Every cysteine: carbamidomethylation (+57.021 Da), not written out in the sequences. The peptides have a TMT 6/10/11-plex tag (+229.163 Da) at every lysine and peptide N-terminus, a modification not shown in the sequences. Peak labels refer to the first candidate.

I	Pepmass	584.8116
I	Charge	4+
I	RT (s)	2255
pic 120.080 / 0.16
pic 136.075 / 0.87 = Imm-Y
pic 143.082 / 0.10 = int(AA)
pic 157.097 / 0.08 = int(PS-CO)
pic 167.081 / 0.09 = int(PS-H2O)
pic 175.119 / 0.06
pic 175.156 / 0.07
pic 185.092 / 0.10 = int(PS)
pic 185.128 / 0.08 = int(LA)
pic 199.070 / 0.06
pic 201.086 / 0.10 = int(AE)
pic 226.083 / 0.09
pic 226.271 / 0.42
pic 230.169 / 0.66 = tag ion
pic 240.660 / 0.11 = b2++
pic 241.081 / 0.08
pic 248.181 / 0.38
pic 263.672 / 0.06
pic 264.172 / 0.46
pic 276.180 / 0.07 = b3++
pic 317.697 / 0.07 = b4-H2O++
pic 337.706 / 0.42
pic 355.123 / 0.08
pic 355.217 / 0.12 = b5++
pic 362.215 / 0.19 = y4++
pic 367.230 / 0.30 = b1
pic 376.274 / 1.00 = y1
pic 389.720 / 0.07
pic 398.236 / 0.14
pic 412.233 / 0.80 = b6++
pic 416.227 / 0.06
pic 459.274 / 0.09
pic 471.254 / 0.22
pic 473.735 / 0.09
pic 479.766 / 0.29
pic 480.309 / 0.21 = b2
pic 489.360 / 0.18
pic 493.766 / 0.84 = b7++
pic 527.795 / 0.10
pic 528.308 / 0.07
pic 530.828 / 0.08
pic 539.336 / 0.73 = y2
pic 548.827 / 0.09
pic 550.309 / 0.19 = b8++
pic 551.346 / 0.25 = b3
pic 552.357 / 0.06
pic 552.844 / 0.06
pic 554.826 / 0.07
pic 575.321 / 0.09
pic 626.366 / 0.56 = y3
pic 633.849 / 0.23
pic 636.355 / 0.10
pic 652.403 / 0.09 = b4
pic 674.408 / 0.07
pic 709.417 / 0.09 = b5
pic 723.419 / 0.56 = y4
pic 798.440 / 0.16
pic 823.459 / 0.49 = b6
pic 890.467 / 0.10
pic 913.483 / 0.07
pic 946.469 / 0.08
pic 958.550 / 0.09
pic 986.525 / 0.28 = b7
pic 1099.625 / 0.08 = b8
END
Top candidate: HLATGNYLAAEENPSYK (prob. 99%)
PTMs: only the fixed ones | Molecular formula: C99[13C]8H164N24[15N]2O32 | Error: -1.8 ppm | Explained intensity: 65% | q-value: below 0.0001 | From protein: Inositol 1,4,5-trisphosphate-gated calcium channel ITPR3 (ITPR3, Q14573) | Location: 308-324 | Organism: Homo sapiens | Observed mass: 2335.217 Da | Order not fixed by the main ion series: A9-N13

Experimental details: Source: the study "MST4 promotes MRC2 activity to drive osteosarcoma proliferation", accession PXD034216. Organism of origin: Homo sapiens. Experimental condition: strain: SaOS-2; material: osteosarcoma cells; tmt mix: MST4 overexpression and empty vector control, three replicates each. Digestion: trypsin. The mass spectrometer used was Orbitrap Fusion, with HCD as the fragmentation method.